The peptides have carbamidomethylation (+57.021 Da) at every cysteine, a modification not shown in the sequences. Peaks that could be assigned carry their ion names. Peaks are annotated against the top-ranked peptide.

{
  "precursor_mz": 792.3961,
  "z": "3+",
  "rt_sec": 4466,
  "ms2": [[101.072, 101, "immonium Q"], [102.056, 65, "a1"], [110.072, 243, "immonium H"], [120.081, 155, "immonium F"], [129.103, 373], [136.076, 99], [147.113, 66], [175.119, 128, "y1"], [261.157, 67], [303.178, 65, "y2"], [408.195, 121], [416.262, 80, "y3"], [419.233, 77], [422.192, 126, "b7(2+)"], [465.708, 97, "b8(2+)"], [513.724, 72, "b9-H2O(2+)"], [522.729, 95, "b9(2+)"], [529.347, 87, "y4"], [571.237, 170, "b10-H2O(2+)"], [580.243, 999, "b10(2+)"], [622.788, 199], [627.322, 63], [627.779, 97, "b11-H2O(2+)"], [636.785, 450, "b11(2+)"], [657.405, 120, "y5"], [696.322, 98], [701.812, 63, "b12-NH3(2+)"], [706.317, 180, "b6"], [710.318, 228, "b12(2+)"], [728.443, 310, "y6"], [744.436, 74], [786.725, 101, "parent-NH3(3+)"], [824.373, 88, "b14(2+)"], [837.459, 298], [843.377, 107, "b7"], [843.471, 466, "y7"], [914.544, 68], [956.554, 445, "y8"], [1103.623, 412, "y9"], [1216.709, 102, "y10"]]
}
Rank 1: EREGSFHSNDLFLDAQLLQR
Probability correct: 99%
Elemental formula: C103H159N31O34; Theoretical neutral mass: 2374.1666 Da; Precursor error: -0.0 ppm; Intensity explained: 78%; Taxon: Homo sapiens; Neutral mass: 2374.166 Da; Order not fixed by the main ion series: E1-F6

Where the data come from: Taxon: Homo sapiens. Conditions of this sample: material: kidney tissue; method: LC-MS/MS, Q Exactive HF. Cleaved with trypsin. Fragmentation type: HCD.